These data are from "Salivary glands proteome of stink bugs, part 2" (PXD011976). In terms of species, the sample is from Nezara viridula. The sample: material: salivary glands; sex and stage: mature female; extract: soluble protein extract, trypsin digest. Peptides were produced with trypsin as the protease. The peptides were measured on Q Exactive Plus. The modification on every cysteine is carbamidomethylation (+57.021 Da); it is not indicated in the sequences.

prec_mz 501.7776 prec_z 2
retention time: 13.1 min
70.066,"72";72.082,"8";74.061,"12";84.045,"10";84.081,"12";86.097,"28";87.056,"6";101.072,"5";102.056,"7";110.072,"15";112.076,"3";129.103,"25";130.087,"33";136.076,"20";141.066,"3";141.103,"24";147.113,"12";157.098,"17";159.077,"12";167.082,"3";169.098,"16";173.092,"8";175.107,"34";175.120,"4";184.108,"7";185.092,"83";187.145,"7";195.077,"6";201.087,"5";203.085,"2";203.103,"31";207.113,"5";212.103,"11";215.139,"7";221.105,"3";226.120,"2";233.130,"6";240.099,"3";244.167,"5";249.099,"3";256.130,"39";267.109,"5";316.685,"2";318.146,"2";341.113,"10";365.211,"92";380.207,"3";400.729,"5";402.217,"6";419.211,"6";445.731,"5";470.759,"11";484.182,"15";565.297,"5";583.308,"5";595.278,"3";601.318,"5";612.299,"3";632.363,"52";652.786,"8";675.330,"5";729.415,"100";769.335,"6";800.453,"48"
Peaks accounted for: 147.113 y1 | 632.363 y6 | 316.685 y6++ | 729.415 y7 | 365.211 y7++ | 800.453 y8 | 400.729 y8++ | 203.103 b2 | 129.103 y1-H2O | 130.087 y1-NH3 | 185.092 b2-H2O | 256.130 b3-H2O | 74.061 a1 | 175.107 a2 | 141.103 int. AP-CO | 169.098 int. AP | 173.092 int. TA | 583.308 int. PPTTSV | 70.066 imm. P | 72.082 imm. V | 84.081 imm. K-NH3
Best hit: TTAPPTTSVK, probability 90%
Mods: none | Calculated monoisotopic mass: 1001.5393 Da | Intensity explained: 70% | Cleavages seen: 4 of 9 | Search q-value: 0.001 | Protein match: ubiquitinyl hydrolase 1 (NEZAVI_LOCUS9643, A0A9P0HEP4) | Protein positions: 256-265